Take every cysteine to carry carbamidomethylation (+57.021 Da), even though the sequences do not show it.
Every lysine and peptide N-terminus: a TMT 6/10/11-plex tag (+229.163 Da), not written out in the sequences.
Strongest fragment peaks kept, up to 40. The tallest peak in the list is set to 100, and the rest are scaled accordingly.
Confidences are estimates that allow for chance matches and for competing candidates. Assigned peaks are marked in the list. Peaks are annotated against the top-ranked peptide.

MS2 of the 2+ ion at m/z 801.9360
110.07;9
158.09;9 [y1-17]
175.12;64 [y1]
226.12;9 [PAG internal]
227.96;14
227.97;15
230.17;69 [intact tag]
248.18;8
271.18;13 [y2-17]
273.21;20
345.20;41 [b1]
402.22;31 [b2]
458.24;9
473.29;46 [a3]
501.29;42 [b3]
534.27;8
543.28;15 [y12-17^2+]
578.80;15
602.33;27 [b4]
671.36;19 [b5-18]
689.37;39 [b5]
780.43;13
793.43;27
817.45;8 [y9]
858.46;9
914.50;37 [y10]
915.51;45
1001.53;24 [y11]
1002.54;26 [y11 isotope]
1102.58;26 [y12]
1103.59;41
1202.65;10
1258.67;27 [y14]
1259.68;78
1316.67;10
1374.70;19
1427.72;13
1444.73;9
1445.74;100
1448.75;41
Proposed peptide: DGVTSPAGSTAAALR (confidence 0.99)
Intensity explained: 53%; Protein match: Pyrroline-5-carboxylate reductase (P5cr-2, Q9VEJ3); Observed mass: 1601.857 Da; Order not fixed by the main ion series: A7-L14

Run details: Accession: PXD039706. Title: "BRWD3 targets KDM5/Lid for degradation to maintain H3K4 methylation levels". The sample originates from Drosophila melanogaster. Conditions of this sample: material: embryos; time: 18-24 h after egg laying; extract: anti-HA immunoprecipitation; mixed conditions: BRWD3-HA IP and Oregon-R control IP, 3 replicates each. Proteins were proteolysed with trypsin. The measurements used Orbitrap Fusion as the mass spectrometer and HCD for fragmentation.